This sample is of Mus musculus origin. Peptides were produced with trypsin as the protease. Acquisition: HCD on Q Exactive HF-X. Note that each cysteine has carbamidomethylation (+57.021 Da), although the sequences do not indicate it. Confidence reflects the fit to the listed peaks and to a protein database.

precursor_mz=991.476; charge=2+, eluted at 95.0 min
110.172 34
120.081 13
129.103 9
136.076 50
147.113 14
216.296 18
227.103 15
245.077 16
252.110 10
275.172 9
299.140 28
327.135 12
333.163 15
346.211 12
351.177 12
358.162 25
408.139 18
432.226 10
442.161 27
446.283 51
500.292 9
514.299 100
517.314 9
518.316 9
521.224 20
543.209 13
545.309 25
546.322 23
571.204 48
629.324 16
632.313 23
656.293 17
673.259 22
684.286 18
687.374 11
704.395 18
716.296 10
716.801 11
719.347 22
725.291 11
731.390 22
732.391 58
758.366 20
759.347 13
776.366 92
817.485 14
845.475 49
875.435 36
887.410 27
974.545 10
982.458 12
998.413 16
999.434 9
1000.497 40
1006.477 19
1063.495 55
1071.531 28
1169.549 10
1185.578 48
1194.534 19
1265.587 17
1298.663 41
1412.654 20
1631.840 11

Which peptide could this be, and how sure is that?
YYDEIINALEEDPAAQK
Estimated probability: 0.99

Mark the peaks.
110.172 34 ?
120.081 13 ?
129.103 9 y1-H2O+
136.076 50 immonium Y
147.113 14 y1+
216.296 18 ?
227.103 15 ?
245.077 16 ?
252.110 10 ?
275.172 9 y2+
299.140 28 a2+
327.135 12 b2+
333.163 15 ?
346.211 12 y3+
351.177 12 ?
358.162 25 DEI internal
408.139 18 YDE internal
432.226 10 ?
442.161 27 b3+
446.283 51 ?
500.292 9 ?
514.299 100 y5+
517.314 9 ?
518.316 9 ?
521.224 20 YDEI internal
543.209 13 a4+
545.309 25 ?
546.322 23 ?
571.204 48 b4+
629.324 16 y6+
632.313 23 ?
656.293 17 a5+
673.259 22 ?
684.286 18 b5+
687.374 11 ?
704.395 18 ?
716.296 10 ?
716.801 11 ?
719.347 22 ?
725.291 11 ?
731.390 22 ?
732.391 58 ?
758.366 20 y7+
759.347 13 ?
776.366 92 ?
817.485 14 ?
845.475 49 ?
875.435 36 ?
887.410 27 y8+
974.545 10 ?
982.458 12 b8+
998.413 16 ?
999.434 9 ?
1000.497 40 y9+
1006.477 19 ?
1063.495 55 ?
1071.531 28 y10+
1169.549 10 ?
1185.578 48 y11+
1194.534 19 ?
1265.587 17 ?
1298.663 41 y12+
1412.654 20 ?
1631.840 11 ?

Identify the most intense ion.
At m/z 514.299: y5+, corresponding to the last 5 residues (PAAQK), charge 1+.

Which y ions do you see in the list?
y1, y2, y3, y5, y6, y7, y8, y9, y10, y11 and y12.

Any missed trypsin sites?
There are none.

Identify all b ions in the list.
b2, b3, b4, b5 and b8.